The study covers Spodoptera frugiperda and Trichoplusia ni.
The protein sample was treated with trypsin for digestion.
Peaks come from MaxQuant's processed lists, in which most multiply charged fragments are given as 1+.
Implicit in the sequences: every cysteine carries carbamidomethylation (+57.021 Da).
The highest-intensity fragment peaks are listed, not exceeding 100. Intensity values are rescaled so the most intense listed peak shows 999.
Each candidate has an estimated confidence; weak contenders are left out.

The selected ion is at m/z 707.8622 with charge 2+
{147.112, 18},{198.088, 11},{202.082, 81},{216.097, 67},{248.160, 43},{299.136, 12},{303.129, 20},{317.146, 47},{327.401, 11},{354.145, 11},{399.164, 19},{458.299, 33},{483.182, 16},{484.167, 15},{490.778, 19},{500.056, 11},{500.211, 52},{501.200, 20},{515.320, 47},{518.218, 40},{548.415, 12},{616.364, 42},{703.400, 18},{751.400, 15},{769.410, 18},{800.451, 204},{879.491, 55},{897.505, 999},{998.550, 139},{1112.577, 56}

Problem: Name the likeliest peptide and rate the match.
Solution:
- SNTNTPPSTGPITK (secure, 99%)

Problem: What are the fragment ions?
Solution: y1 (147.112); internal NT-18 (198.088); b2 (202.082); internal NT (216.097); y2 (248.160); internal TNT-18 (299.136); b3 (303.129); internal TNT (317.146); b4-18 (399.164); y4 (458.299); y10-18^2 (490.778); b5-18 (500.211); b5-17 (501.200); y5 (515.320); b5 (518.218); y6 (616.364); y7 (703.400); y8 (800.451); y9-18 (879.491); y9 (897.505); y10 (998.550); y11 (1112.577)

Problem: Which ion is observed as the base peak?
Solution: The signal at m/z 897.505 is annotated y9: the last 9 residues (PPSTGPITK), charge 1+.